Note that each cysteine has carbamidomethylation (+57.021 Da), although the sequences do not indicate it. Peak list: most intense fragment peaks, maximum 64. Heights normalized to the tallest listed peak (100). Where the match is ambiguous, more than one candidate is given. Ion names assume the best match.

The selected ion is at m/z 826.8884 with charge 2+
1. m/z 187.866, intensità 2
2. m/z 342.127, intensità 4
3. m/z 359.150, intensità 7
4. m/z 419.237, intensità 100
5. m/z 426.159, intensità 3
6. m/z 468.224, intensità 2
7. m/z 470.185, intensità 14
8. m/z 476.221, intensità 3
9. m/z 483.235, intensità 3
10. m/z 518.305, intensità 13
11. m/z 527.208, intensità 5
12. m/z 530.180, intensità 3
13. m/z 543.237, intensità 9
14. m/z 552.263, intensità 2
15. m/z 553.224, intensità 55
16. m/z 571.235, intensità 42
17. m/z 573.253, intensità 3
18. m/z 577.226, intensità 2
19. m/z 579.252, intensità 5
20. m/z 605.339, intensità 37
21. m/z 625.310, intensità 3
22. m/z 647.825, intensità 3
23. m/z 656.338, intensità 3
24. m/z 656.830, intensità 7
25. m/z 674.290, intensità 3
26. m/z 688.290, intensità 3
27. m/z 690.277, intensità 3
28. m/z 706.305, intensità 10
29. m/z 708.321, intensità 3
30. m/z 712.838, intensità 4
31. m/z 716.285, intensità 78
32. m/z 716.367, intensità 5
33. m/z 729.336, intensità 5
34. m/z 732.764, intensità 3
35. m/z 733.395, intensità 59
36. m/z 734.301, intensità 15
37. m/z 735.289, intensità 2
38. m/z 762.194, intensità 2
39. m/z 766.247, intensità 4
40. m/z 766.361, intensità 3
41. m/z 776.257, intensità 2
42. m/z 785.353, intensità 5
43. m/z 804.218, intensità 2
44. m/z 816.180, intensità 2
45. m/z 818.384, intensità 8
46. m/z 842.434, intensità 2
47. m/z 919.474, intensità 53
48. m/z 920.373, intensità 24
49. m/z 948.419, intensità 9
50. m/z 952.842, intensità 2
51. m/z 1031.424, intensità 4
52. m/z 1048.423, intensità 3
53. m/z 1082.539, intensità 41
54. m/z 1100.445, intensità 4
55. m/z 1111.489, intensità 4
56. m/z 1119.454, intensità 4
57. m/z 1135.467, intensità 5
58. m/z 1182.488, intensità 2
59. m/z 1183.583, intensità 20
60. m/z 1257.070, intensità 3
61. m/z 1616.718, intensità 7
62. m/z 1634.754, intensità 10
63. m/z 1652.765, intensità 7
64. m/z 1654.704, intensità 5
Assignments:
419.237 y3
518.305 y4
605.339 y5
733.395 y6
919.474 y7
1082.539 y8
1183.583 y9
342.127 b3
470.185 b4
571.235 b5
734.301 b6
920.373 b7
1048.423 b8
1135.467 b9
716.367 y6-NH3
553.224 b5-H2O
716.285 b6-H2O
543.237 a5
706.305 a6
1652.765 parent
579.252 int QTYW
Likeliest peptide: [-17.0265]-QTEQTYWQSVPFR
How sure: confident, 99%
Modifications: cyclisation to pyroglutamate on the N-terminus; Chemical formula: C76H105N19O23; Mass error: -0.5 ppm; Bond coverage: 8 of 12; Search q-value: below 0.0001; Residues the ladder does not order: Q1-E3, P11-R13

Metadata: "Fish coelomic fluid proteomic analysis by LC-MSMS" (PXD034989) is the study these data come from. Digestion enzyme: trypsin. MS/MS acquired on timsTOF Pro.